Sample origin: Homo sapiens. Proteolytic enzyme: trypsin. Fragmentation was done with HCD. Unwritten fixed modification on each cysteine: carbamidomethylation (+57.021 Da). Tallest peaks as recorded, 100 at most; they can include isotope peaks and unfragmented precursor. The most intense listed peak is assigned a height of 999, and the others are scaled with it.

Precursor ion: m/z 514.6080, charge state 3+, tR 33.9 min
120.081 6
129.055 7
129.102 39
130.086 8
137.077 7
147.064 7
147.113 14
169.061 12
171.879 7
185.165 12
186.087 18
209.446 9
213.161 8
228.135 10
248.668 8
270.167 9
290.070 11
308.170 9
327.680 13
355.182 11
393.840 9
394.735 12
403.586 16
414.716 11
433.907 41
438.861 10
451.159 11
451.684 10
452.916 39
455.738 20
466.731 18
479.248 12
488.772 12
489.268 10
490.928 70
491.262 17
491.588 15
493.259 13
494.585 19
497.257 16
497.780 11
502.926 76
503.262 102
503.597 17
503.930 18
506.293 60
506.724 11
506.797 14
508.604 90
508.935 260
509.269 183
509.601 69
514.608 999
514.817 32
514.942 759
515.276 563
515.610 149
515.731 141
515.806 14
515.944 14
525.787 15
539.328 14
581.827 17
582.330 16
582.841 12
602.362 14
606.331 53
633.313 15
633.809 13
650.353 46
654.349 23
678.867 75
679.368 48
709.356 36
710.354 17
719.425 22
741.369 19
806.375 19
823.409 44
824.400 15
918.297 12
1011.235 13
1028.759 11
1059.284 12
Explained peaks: y1 +K 147.113, y6 709.356, y6^2 355.182, y7 +N 823.409, y10^2 +LLL 581.827, y11^2 +H 650.353, y11^3 433.907, y12^2 +G 678.867, y12^3 452.916, y13^3 +N 490.928, b2 +AN 186.087, b5 +GHL 493.259, b6 +L 606.331, b7 +L 719.425, y1-H2O 129.102, y1-NH3 130.086, y7-NH3 806.375, b2-NH3 169.061, precursor-H2O^3 508.604, precursor-NH3^3 508.935, precursor^3 514.608, internal LN 228.135, internal GHL 308.170, y13^3 M+1 491.262, precursor-NH3^3 M+1 509.269, precursor-NH3^3 M+2 509.601, precursor^3 M+1 514.942, precursor^3 M+2 515.276, precursor^3 M+3 515.610, y10^2 M+1 582.330, y12^2 M+1 679.368, y6 M+1 710.354
Assignment: ANGHLLLNSEKMSK (prob. 0.99)
Modifications: none
Theoretical neutral mass: 1540.8032 Da
Explained intensity: 79%
Protein: Leucine--tRNA ligase, cytoplasmic (LARS1, Q9P2J5)
Residues: 706-719
Neutral mass: 1540.802 Da
Residues the ladder does not order: S9-S13